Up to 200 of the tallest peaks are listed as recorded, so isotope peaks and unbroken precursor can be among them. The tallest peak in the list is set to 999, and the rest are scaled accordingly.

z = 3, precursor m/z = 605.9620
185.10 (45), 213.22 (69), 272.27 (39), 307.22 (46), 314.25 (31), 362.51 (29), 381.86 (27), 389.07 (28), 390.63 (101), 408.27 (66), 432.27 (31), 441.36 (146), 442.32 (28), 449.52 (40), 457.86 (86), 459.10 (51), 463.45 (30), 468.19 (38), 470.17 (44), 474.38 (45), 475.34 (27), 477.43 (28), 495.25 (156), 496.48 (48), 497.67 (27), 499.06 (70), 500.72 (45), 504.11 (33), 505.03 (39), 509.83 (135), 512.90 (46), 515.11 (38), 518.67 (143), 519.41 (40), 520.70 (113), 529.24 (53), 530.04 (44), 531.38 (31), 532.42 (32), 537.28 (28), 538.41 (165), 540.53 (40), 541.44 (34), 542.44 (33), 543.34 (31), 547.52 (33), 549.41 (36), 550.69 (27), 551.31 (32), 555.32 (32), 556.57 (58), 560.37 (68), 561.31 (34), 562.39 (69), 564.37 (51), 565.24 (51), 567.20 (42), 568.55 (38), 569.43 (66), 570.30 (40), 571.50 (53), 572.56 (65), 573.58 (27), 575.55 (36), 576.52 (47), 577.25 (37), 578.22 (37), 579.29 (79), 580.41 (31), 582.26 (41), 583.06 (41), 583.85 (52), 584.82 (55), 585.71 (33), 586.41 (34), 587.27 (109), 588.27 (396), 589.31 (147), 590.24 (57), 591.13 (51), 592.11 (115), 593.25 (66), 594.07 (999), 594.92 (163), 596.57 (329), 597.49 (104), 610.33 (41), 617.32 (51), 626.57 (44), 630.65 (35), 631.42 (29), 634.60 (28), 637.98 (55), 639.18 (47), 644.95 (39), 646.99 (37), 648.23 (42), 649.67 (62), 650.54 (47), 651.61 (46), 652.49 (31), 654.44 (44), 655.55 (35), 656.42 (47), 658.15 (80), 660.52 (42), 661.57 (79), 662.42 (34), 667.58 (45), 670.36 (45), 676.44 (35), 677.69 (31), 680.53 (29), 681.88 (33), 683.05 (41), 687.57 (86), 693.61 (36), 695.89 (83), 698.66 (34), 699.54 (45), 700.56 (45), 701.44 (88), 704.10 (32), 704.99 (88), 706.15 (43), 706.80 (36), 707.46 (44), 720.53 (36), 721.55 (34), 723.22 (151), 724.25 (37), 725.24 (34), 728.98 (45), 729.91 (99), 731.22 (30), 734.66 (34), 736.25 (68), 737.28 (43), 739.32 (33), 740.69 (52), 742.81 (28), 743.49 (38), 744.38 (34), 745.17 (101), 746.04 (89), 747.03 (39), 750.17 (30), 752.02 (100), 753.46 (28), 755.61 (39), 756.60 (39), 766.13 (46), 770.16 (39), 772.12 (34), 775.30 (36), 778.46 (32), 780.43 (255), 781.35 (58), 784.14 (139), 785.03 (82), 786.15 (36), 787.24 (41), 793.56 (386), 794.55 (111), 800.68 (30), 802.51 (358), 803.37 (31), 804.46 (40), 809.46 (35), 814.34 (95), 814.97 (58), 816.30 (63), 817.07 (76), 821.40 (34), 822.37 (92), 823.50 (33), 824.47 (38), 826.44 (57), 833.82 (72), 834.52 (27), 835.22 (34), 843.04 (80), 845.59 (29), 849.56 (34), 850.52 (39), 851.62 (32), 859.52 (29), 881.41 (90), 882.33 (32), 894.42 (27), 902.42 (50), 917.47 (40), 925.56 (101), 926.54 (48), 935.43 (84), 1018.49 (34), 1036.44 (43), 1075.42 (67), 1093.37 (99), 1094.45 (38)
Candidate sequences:
1) VLTYTDELTGLDSTC[Carbamidomethyl]K	99%
Elemental formula: C77H126N18O30S
Share of listed intensity explained: 22%
Bonds covered: 8 of 15
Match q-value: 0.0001
Precursor neutral mass: 1814.864 Da
Peak identities:
213.22	b2
314.25	b3
441.36	y8++
495.25	y4
509.83	b9-H2O++
518.67	b9++
538.41	b10-H2O++
695.89	b13-H2O++
704.99	b13++
723.22	y6
724.25	y6 M+1
752.02	y13++
780.43	y7
781.35	y7 M+1
793.56	y14-H2O++
802.51	y14++
822.37	b7
823.50	b7 M+1
881.41	y8
882.33	y8 M+1
935.43	b8
1093.37	b10
1094.45	b10 M+1

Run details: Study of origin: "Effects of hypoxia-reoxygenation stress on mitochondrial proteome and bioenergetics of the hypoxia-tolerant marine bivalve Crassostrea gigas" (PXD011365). Material from Magallana gigas was analysed. Enzyme: trypsin. Fragment m/z values are accurate only to about 0.5.